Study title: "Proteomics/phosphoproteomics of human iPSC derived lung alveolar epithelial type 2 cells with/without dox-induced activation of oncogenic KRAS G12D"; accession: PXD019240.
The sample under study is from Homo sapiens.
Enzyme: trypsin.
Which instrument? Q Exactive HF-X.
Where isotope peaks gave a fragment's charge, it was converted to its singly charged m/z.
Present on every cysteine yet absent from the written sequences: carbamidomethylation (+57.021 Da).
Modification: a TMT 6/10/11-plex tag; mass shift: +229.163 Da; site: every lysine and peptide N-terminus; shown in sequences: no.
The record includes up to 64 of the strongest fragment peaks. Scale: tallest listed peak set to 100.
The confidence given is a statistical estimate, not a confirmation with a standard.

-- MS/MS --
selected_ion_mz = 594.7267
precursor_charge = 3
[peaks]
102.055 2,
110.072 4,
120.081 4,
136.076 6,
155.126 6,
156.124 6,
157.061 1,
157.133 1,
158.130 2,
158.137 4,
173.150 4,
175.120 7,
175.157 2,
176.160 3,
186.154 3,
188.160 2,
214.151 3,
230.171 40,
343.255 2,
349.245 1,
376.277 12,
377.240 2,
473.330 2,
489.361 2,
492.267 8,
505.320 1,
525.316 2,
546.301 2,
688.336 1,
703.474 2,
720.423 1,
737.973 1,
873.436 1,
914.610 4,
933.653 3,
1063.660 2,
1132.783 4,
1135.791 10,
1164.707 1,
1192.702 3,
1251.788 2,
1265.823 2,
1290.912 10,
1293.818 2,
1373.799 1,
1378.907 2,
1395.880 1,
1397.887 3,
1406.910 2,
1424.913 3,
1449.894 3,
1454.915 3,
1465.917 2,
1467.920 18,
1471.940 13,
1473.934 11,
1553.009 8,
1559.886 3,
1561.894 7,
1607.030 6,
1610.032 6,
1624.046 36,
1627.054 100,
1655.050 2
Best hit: FDKSKLK (confidence 90%)
Mods: only the fixed ones | Elemental formula: C72[13C]16H148N14[15N]4O19 | Mass error: -0.2 ppm | Explained intensity: 22% | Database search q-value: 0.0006
Peak annotations:
376.277 → y1+
489.361 → y2+
933.653 → y4+
1290.912 → y5+
703.474 → y6++
377.240 → b1+
492.267 → b2+
1293.818 → b5+
1406.910 → b6+
349.245 → a1+
1265.823 → a5+
1378.907 → a6+
120.081 → imm. F
230.171 → tag ion